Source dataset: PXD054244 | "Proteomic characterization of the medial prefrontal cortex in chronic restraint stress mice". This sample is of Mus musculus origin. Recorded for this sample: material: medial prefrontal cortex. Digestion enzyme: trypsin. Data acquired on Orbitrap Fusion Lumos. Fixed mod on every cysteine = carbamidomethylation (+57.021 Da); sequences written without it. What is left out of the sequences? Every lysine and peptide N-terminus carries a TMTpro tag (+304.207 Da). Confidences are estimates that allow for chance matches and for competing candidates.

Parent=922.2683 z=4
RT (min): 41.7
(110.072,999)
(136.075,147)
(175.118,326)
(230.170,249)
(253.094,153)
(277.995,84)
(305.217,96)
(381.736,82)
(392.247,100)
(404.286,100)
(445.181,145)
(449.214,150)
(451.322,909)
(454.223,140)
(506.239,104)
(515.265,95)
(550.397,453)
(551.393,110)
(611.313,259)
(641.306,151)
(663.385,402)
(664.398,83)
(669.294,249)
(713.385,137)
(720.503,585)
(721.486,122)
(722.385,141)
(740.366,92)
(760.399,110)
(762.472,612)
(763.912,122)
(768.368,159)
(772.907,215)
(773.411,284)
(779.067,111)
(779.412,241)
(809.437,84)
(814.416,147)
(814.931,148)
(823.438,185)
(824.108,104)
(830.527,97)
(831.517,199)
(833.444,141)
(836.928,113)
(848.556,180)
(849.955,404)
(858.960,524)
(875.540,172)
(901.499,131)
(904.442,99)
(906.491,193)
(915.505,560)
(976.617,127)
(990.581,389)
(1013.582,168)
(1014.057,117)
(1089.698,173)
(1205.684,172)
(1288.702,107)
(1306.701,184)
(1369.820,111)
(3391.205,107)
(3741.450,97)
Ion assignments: {"451.322": "y1 +K", "550.397": "y2 +V", "720.503": "y4 +GI", "848.556": "y5 +Q", "976.617": "y6 +Q", "1089.698": "y7 +L", "392.247": "b1 +S", "762.472": "b5", "875.540": "b6 +L", "990.581": "b7 +D", "1205.684": "b10 +SGA", "1306.701": "b11 +T", "722.385": "b12^2 +H", "772.907": "b13^2 +T", "823.438": "b14^2 +T", "858.960": "b15^2 +A", "915.505": "b16^2 +I", "779.067": "b21^3", "833.444": "b22^3 +Y", "831.517": "y5-NH3", "1288.702": "b11-H2O", "713.385": "b12-H2O^2", "763.912": "b13-H2O^2", "849.955": "b15-H2O^2", "906.491": "b16-H2O^2", "253.094": "internal-HD", "449.214": "internal-PVHD", "506.239": "internal-PVHDG", "110.072": "immonium H", "136.075": "immonium Y", "305.217": "cleaved tag", "773.411": "b13^2 iso1"}
Leading candidate: STGLVLDSGATHTTAIPVHDGYVLQQGIVK
Estimated confidence: 99%
Competing matches: none
Mods: only the fixed ones | Molecular formula: C152[13C]14H271N39[15N]4O50 | Calculated mass: 3685.0336 Da | Precursor error: +2.8 ppm | Cleavages seen: 19 of 29 | Measured neutral mass: 3685.044 Da | Residues whose order the peaks leave open: T2-V5, S8-A10, P17-G21, G27-I28